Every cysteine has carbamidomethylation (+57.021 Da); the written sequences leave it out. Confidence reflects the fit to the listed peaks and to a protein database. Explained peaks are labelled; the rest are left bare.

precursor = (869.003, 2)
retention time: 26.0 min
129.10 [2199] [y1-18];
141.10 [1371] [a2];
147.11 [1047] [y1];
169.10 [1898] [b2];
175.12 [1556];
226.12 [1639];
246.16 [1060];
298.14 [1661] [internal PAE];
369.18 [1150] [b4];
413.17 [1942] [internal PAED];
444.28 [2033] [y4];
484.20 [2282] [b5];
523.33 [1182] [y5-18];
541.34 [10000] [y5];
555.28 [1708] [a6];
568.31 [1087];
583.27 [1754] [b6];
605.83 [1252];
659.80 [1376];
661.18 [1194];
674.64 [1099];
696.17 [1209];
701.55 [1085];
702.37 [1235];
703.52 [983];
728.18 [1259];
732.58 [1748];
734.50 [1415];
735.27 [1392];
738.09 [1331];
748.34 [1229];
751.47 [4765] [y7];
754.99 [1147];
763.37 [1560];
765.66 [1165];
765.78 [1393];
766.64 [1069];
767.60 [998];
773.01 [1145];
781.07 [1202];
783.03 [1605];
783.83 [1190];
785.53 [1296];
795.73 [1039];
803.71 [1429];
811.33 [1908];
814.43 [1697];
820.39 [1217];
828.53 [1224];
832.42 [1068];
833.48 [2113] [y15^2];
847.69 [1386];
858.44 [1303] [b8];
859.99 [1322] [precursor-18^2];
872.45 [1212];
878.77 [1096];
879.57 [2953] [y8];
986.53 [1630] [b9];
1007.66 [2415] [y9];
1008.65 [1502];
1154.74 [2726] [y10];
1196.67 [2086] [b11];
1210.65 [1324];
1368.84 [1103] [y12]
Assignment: APAEDVFKKPLPPTVK (very high)
Chemical formula: C82H133N19O22
Share of listed intensity explained: 50%
Bonds covered: 11 of 15
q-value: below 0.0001
Protein match: RNA-binding protein 6 (RBM6, P78332)
Residues: 872-887
Precursor neutral mass: 1735.991 Da
Order not shown by the fragments: A3-E4, P10-L11, P13-V15

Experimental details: Organism: Homo sapiens. Experimental condition: strain: HEK293T; material: cells; treatment: paclitaxel (mitotic arrest); time: mitosis; medium: DMEM with 10% fetal bovine serum; extract: anti-FLAG immunoprecipitation, in-gel digest. Protease: trypsin. The measurements used Q Exactive HF as the mass spectrometer and HCD for fragmentation.